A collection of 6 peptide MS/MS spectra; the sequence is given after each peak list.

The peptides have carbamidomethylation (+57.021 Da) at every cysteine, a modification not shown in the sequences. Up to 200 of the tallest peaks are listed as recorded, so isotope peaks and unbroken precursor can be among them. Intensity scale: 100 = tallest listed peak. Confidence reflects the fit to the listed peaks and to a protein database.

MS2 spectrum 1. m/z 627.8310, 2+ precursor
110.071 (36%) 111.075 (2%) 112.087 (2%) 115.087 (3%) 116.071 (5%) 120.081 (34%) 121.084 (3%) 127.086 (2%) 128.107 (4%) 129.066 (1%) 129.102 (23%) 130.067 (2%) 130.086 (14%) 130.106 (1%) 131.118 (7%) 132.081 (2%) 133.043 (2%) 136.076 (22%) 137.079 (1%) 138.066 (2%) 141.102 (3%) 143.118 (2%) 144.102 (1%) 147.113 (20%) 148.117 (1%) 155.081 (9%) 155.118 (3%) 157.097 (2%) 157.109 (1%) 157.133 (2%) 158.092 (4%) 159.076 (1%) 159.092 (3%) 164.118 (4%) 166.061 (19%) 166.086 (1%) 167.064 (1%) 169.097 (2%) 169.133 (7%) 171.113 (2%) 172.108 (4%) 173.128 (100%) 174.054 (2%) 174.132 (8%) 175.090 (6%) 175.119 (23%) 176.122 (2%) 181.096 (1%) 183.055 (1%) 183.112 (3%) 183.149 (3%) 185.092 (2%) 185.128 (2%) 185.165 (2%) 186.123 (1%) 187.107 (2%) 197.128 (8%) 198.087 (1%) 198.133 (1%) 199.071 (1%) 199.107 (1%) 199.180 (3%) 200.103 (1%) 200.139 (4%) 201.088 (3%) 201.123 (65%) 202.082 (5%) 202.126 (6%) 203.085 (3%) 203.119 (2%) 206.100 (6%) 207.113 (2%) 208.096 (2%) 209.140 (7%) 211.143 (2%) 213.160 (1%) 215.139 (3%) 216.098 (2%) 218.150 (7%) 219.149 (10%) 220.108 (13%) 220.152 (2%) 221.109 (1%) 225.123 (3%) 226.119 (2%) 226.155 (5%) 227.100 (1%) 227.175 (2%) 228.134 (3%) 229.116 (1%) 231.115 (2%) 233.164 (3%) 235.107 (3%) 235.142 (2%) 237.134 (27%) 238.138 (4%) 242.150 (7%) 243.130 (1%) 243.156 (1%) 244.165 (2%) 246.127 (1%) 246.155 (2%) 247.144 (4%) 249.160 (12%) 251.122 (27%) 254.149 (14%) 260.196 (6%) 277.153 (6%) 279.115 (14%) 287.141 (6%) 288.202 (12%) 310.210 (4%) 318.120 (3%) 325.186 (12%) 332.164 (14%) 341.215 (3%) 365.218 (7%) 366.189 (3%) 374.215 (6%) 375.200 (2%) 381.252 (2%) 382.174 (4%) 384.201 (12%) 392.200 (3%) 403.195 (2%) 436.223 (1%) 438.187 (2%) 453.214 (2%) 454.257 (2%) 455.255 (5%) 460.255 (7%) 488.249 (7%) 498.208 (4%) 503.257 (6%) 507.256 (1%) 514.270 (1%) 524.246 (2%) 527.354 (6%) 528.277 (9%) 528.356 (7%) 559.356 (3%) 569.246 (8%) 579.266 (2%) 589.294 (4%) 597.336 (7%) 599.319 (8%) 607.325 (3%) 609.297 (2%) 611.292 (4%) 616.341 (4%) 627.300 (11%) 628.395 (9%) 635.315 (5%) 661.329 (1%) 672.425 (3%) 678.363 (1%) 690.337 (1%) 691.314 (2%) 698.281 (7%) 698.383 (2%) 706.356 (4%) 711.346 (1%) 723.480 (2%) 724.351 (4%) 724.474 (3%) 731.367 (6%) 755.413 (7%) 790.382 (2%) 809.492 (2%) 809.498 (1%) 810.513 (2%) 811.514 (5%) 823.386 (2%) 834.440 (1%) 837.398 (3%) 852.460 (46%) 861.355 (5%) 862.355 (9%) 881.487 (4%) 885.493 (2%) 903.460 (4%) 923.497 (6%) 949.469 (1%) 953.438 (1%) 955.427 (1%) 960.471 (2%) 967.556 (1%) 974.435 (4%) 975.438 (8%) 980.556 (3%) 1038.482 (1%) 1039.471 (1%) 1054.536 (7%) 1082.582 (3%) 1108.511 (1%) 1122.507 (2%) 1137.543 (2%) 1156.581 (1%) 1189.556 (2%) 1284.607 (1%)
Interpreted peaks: y1 (147.113), y2 (218.150), y3 (365.218), y4 (528.277), y5 (599.319), y6 (698.383), y7 (755.413), y8 (852.460), y9 (923.497), y10 (1054.536), b2 (201.123), b3 (332.164), y1-18 (129.102), y1-17 (130.086), y2-18 (200.139), b2-18 (183.112), a2 (173.128), internal APG (226.119), internal GVA (228.134), internal PGV (254.149), internal APGV (325.186), internal AYF (382.174), internal AYFA (453.214), internal PGVAY (488.249), internal PGVAYF (635.315), immonium F (120.081), immonium Y (136.076), immonium F+i (121.084), y1-18+i (130.106), immonium Y+i (137.079), y1+i (148.117), a2+i (174.132), b2+i (202.126)
Putative peptide: TVMAPGVAYFAK
Posterior probability: 0.99
Alternative assignments: nothing close
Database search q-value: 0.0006
Precursor neutral mass: 1253.647 Da
Order not shown by the fragments: T1-V2

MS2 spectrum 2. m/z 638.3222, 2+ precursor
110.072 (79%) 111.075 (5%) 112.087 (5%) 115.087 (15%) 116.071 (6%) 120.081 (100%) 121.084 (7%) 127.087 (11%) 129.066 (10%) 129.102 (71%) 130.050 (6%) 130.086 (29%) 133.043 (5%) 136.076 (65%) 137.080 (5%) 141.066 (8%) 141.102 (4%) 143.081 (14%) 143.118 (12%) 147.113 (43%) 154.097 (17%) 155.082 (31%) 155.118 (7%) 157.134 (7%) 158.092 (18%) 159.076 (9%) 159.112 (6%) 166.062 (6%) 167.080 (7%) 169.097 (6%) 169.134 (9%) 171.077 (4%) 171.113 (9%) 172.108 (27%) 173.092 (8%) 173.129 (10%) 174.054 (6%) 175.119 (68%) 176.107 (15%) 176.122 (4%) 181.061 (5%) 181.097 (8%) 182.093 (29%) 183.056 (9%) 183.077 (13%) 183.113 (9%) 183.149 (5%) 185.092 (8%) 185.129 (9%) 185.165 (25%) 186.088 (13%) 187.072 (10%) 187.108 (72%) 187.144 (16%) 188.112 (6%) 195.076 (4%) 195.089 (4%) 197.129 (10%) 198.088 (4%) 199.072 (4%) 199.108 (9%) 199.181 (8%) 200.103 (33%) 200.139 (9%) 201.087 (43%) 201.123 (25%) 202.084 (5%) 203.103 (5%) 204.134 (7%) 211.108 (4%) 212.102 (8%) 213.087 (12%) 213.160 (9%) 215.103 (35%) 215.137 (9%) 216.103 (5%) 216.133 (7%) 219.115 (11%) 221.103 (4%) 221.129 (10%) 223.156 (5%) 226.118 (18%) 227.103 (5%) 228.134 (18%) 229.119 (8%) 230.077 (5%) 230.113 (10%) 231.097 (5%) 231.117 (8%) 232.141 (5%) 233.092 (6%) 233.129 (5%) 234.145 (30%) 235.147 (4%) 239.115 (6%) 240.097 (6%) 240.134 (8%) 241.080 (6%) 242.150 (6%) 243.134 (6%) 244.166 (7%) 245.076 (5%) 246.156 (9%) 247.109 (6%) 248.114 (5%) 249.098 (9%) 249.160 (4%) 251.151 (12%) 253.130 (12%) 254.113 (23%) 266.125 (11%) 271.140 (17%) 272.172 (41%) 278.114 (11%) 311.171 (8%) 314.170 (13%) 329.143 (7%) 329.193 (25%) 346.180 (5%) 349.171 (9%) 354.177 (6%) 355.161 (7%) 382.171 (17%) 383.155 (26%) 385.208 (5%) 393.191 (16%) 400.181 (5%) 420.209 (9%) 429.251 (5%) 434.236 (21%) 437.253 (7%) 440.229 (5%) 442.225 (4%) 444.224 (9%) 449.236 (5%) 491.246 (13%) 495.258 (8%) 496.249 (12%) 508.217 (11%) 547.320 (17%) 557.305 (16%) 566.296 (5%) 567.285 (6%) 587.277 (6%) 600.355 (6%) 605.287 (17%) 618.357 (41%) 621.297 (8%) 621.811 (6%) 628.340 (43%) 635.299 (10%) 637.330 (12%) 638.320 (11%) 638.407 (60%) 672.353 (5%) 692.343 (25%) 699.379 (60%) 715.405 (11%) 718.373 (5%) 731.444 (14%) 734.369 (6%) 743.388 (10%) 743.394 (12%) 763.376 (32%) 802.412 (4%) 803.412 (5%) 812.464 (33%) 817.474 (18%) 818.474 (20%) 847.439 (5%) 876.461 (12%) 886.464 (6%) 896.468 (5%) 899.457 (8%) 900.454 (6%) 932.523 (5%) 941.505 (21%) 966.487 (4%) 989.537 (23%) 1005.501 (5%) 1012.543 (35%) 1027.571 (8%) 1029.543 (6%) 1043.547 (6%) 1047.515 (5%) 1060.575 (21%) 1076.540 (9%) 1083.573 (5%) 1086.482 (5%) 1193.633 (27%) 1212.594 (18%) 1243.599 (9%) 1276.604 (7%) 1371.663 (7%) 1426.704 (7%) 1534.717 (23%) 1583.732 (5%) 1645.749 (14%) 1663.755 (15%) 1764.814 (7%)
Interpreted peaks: y1 (175.119), y3 (393.191), y4 (508.217), y5 (621.297), y6 (692.343), y7 (763.376), y8 (876.461), y9 (1005.501), y10 (1076.540), b2 (200.103), b3 (271.140), b4 (400.181), y1-17 (158.092), y3-64 (329.193), y4-64 (444.224), y5-64 (557.305), y6-64 (628.340), y7-64 (699.379), y8-64 (812.464), y9-64 (941.505), y10-64 (1012.543), y11-64 (1083.573), b2-18 (182.093), b2-17 (183.077), b3-18 (253.130), b3-17 (254.113), b4-18 (382.171), b4-17 (383.155), b5-18 (495.258), b6-18 (566.296), a2 (172.108), precursor^2 (638.320), immonium R-17 (112.087), y1+i (176.122)
Putative peptide: QAAELAALDAM[Oxidation]R
Posterior probability: 0.99
Alternative assignments: nothing close
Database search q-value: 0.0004
Precursor neutral mass: 1274.630 Da
Order not shown by the fragments: Q1-A2, A10-M11

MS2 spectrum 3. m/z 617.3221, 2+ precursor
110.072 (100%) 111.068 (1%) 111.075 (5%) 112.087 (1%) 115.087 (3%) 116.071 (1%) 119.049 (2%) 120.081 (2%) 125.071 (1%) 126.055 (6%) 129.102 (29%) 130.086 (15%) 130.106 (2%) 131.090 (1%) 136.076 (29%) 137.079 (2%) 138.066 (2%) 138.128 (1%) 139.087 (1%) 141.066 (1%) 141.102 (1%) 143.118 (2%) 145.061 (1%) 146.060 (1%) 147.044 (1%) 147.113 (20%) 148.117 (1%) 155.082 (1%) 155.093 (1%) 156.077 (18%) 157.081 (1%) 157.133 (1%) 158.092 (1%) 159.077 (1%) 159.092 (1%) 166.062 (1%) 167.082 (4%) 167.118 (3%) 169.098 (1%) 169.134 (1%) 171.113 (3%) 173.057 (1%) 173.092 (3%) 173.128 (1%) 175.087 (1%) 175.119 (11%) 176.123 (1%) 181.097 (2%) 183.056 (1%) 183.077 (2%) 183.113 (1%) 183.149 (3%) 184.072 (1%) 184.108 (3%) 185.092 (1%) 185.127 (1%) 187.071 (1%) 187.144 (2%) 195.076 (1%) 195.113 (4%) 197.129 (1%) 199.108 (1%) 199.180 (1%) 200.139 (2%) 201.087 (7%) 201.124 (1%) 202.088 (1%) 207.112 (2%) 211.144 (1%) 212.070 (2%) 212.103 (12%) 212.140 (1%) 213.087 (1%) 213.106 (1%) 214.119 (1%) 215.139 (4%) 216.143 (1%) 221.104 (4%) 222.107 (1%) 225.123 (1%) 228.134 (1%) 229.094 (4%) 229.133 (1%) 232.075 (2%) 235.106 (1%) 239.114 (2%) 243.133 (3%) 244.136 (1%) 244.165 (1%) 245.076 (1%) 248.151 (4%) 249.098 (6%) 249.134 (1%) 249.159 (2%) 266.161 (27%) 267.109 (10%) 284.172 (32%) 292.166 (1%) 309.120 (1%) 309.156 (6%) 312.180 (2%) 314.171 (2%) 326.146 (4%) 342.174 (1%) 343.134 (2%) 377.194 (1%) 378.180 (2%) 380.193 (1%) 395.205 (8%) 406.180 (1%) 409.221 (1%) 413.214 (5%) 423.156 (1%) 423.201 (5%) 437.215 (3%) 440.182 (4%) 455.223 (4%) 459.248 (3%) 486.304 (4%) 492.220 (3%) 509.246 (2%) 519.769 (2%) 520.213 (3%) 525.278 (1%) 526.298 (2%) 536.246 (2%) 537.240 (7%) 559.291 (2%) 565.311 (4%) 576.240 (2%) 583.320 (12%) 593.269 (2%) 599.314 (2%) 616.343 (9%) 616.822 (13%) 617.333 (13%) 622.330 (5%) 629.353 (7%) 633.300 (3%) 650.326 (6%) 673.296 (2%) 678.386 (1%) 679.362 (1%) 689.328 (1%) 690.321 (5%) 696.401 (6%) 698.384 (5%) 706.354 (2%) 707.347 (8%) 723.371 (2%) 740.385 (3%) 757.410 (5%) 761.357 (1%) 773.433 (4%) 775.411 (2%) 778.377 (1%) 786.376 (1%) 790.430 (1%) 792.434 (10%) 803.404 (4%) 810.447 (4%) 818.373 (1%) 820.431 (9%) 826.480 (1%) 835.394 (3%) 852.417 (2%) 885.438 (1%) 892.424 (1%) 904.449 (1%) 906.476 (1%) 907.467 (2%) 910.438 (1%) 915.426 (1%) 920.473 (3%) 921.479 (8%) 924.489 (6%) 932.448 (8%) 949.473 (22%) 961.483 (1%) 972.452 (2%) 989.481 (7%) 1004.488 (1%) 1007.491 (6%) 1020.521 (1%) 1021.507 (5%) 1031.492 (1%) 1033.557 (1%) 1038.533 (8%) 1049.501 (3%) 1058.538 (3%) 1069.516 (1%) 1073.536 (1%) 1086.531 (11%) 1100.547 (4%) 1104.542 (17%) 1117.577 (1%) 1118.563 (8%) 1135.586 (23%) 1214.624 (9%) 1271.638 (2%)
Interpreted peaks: y1 (175.119), y2 (312.180), y3 (459.248), y5 (629.353), y6 (757.410), y7 (920.473), y8 (1033.557), b2 (201.087), b3 (314.171), y1-17 (158.092), y6-17 (740.385), b2-18 (183.077), b8-18 (904.449), a2 (173.092), immonium H (110.072), immonium R-17 (112.087), immonium F (120.081), immonium Y (136.076), immonium H+i (111.075), immonium Y+i (137.079), y1+i (176.123), b2+i (202.088)
Putative peptide: EALYQGIFHR
Posterior probability: 0.99
Alternative assignments: nothing close
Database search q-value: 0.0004
Precursor neutral mass: 1232.630 Da
Order not shown by the fragments: E1-A2, G6-I7

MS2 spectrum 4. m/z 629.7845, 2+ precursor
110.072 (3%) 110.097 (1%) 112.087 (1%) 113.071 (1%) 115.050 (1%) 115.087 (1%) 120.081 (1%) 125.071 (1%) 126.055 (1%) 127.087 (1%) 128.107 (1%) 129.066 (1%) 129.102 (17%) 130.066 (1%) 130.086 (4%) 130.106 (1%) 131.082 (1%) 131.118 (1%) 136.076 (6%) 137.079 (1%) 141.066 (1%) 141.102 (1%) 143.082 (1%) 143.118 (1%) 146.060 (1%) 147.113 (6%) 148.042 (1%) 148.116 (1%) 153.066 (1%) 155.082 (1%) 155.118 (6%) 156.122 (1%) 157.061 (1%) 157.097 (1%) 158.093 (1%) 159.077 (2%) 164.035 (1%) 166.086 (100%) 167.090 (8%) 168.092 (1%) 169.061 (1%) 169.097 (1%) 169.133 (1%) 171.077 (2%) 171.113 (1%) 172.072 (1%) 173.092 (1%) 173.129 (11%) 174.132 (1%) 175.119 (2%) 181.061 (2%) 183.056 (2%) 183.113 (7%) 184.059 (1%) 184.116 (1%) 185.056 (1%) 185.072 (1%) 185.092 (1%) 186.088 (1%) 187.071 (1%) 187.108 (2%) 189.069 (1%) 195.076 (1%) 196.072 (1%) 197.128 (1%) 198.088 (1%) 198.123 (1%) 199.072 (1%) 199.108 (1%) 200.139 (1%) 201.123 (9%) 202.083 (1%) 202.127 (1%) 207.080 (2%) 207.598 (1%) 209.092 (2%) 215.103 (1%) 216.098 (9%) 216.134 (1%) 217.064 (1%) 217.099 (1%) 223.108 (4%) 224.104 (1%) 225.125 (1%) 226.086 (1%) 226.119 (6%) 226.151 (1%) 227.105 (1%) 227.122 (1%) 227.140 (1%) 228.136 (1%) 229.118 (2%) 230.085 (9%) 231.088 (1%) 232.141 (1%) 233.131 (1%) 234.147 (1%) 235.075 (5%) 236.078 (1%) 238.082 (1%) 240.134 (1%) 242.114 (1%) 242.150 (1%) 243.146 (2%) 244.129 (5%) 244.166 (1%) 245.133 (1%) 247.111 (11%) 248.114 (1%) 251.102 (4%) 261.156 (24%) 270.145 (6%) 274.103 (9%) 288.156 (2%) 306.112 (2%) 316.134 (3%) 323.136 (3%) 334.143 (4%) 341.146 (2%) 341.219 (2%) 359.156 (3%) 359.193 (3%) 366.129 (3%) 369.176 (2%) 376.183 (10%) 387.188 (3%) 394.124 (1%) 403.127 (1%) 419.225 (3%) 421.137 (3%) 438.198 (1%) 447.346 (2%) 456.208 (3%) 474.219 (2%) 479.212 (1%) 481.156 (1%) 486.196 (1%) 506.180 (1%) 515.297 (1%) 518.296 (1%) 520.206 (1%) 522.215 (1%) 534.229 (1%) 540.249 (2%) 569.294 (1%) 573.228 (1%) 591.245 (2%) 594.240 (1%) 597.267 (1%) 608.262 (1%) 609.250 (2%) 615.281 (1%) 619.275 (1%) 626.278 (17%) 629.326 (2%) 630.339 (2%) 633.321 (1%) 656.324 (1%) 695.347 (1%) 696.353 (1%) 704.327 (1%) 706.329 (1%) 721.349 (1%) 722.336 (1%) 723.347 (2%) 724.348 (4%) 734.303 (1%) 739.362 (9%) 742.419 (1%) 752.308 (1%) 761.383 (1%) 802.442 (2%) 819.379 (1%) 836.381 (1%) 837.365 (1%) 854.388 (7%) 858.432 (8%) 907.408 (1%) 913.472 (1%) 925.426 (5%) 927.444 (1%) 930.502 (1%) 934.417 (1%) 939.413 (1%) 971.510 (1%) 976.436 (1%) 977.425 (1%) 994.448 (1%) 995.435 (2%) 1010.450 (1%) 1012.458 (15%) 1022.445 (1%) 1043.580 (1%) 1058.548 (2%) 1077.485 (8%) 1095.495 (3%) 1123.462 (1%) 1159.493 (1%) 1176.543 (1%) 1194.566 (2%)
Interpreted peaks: y1 (147.113), y2 (261.156), y3 (376.183), y5 (626.278), y6 (739.362), y7 (854.388), y8 (925.426), y9 (1012.458), y10 (1159.493), b2 (247.111), b3 (334.143), b5 (520.206), y1-18 (129.102), y1-17 (130.086), y2-18 (243.146), y2-17 (244.129), y3-17 (359.156), y4-17 (522.215), y5-18 (608.262), y5-17 (609.250), y6-18 (721.349), y6-17 (722.336), y7-18 (836.381), y7-17 (837.365), y8-18 (907.408), y9-18 (994.448), y9-17 (995.435), y10-64 (1095.495), b2-64 (183.113), b3-64 (270.145), b3-18 (316.134), b5-64 (456.208), b6-64 (569.294), b6-18 (615.281), b7-64 (656.324), b9-64 (934.417), internal SAD (274.103), internal M[Oxidation]SA (306.112), internal SYD (366.129), internal SADI (387.188), internal M[Oxidation]SAD (421.137), internal DISY (479.212), immonium Y (136.076), y1-18+i (130.106), immonium Y+i (137.079), y1+i (148.116), b2-64+i (184.116), y2-17+i (245.133), b2+i (248.114)
Putative peptide: VM[Oxidation]SADISYDNK
Posterior probability: 0.99
Alternative assignments: nothing close
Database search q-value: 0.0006
Precursor neutral mass: 1257.554 Da
Order not shown by the fragments: S7-Y8

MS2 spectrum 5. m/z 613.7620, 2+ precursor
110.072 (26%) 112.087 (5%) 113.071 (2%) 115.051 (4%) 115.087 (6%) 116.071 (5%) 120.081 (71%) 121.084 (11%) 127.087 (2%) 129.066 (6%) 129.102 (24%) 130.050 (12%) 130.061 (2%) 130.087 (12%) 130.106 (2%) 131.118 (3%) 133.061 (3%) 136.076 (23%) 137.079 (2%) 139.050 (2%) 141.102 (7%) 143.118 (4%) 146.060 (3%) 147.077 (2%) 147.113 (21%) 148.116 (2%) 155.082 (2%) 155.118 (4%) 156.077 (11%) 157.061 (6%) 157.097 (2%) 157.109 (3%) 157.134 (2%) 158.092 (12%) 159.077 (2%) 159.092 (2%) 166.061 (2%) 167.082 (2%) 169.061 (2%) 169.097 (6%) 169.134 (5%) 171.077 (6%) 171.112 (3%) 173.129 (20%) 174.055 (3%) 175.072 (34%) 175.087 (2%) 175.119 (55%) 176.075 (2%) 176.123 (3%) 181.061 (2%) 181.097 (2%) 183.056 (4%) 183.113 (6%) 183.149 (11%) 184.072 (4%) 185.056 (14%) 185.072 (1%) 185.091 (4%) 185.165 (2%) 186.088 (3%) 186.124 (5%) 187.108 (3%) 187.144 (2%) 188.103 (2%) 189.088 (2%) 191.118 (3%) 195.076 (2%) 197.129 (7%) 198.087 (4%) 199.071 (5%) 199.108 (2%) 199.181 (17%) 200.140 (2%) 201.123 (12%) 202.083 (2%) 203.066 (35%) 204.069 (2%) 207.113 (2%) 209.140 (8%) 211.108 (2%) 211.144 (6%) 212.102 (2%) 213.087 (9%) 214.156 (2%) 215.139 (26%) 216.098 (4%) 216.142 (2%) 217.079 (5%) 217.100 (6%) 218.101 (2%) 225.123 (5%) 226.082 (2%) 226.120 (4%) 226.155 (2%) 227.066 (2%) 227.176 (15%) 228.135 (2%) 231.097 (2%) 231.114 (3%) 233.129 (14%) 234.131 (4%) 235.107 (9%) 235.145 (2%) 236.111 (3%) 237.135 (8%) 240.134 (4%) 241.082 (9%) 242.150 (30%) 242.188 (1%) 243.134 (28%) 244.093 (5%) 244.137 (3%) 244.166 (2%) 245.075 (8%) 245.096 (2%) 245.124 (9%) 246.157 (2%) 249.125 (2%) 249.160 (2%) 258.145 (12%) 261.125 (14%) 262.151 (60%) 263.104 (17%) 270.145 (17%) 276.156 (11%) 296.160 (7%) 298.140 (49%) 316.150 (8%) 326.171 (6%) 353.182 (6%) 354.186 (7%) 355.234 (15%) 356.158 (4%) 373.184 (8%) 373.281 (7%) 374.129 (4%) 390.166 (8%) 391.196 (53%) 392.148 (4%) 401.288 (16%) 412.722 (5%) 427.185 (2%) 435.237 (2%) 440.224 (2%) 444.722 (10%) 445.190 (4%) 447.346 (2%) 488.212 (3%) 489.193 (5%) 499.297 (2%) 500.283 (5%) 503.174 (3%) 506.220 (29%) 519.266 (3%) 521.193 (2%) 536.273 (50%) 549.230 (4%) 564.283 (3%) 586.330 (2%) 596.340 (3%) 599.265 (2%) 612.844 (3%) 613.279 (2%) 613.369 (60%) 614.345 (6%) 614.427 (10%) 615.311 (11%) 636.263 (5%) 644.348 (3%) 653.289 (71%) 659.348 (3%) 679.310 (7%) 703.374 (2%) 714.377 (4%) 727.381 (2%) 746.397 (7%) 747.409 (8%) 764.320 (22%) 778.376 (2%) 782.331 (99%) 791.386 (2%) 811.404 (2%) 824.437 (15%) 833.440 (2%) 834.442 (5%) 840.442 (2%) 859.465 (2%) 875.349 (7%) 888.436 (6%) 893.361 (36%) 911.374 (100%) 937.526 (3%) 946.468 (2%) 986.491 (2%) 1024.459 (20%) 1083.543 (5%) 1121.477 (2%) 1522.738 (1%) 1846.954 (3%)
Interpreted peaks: y1 (175.119), y2 (262.151), y3 (391.196), y4 (506.220), y5 (653.289), y6 (782.331), y7 (911.374), y8 (1024.459), b2 (203.066), b3 (316.150), b4 (445.190), y1-18 (157.109), y1-17 (158.092), y2-17 (245.124), y3-18 (373.184), y4-18 (488.212), y4-17 (489.193), y5-17 (636.263), y6-18 (764.320), y7-18 (893.361), b2-18 (185.056), b3-18 (298.140), b4-18 (427.185), a2 (175.072), internal SL-28 (173.129), internal SL-18 (183.113), internal SL (201.123), internal LE-28 (215.139), internal LE-18 (225.123), internal DE-18 (227.066), internal FD-28 (235.107), internal LE (243.134), internal DE (245.075), internal FD (263.104), internal EFD (392.148), immonium R-17 (112.087), immonium F (120.081), immonium F+i (121.084), a2+i (176.075), y1+i (176.123), b2+i (204.069), internal LE-28+i (216.142), internal FD-28+i (236.111), internal LE+i (244.137)
Putative peptide: DSLEEFDESR
Posterior probability: 0.99
Alternative assignments: nothing close
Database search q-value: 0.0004
Precursor neutral mass: 1225.509 Da
Order not shown by the fragments: D1-S2

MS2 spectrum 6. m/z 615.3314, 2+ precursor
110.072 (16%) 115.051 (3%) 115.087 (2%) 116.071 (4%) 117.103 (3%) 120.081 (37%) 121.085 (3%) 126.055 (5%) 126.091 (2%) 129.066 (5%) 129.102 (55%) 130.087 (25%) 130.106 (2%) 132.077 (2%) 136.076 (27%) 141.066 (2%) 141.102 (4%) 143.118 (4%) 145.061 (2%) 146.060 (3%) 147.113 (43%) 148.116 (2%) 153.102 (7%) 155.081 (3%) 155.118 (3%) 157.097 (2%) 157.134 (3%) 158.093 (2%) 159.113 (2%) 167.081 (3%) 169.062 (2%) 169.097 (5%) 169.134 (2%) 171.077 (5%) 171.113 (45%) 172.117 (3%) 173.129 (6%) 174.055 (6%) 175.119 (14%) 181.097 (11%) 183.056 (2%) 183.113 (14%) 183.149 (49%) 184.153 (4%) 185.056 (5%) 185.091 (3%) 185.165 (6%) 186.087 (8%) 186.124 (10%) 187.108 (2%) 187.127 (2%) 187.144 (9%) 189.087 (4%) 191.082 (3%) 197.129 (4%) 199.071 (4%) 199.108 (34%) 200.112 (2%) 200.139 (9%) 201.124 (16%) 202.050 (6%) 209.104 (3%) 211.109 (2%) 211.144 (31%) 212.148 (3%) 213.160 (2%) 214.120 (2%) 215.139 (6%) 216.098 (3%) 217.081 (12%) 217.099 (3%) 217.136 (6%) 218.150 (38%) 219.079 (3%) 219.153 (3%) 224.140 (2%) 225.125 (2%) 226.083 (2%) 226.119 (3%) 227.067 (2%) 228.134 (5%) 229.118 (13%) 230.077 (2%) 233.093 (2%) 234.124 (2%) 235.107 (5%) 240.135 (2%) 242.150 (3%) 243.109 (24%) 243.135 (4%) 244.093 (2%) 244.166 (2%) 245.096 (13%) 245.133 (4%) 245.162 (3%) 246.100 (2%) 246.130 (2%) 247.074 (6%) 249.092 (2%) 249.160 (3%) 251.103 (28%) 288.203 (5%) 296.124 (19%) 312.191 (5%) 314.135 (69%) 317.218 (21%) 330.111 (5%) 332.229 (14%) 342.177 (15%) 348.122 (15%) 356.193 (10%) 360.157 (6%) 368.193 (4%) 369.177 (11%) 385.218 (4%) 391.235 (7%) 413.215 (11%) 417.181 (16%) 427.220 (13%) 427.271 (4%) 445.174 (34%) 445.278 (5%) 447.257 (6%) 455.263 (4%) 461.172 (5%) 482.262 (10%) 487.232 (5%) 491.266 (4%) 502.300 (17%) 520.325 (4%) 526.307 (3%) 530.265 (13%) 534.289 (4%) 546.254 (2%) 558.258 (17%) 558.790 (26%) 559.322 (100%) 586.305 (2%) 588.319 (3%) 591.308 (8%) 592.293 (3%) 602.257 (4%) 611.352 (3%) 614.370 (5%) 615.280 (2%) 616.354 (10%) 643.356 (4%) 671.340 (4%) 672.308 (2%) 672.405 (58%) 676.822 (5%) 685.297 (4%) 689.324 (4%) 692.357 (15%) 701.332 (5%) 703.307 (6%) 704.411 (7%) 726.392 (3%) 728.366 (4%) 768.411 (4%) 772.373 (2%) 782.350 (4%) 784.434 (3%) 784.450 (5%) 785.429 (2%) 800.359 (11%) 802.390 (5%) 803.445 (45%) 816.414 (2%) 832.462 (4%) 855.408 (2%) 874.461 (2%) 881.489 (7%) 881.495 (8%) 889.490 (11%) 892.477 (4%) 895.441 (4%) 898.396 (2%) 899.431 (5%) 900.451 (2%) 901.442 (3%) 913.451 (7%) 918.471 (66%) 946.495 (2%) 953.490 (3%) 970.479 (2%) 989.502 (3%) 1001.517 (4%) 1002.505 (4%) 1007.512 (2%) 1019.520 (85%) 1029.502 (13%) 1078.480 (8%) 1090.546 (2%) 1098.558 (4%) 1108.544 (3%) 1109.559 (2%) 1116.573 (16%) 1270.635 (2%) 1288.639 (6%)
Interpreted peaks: y1 (147.113), y2 (218.150), y3 (317.218), y4 (445.278), y5 (502.300), y6 (559.322), y7 (672.405), y8 (803.445), y9 (918.471), y10 (1019.520), y11 (1116.573), y11^2 (558.790), b2 (211.144), b3 (312.191), b4 (427.220), b5 (558.258), b6 (671.340), b7 (728.366), b9 (913.451), y1-18 (129.102), y1-17 (130.087), y2-18 (200.139), y2-17 (201.124), y9-17 (901.442), y10-18 (1001.517), y11-18 (1098.558), b9-18 (895.441), a2 (183.149), a5 (530.265), internal GG (115.051), internal IG-28 (143.118), internal GQ-28 (158.093), internal IG (171.113), internal PT-18 (181.097), internal GQ (186.087), internal TD-28 (189.087), internal TD-18 (199.071), internal PT (199.108), internal TD (217.081), internal MI-28 (217.136), internal DM-28 (219.079), internal QV (228.134), internal GGQ (243.109), internal MI (245.133), internal DM (247.074), internal PTD-18 (296.124), internal PTD (314.135), internal TDM-18 (330.111), internal GGQV (342.177), internal TDM (348.122), internal IGGQ (356.193), internal DMI (360.157), internal DMIG (417.181), internal PTDM (445.174), internal PTDMIG (615.280), y1-18+i (130.106), y1+i (148.116), internal IG+i (172.117), a2+i (184.153), internal PT+i (200.112), b2+i (212.148), y2+i (219.153)
Putative peptide: LPTDMIGGQVAK
Posterior probability: 0.99
Alternative assignments: nothing close
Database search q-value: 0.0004
Precursor neutral mass: 1228.648 Da
Order not shown by the fragments: none

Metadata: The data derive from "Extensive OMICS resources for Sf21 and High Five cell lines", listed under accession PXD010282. The study's record names Spodoptera frugiperda and Trichoplusia ni. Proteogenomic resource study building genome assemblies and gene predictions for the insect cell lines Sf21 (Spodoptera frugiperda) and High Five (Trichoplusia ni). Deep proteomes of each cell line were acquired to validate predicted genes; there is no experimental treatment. Proteins were proteolysed with trypsin. Where isotope peaks gave a fragment's charge, it was converted to its singly charged m/z.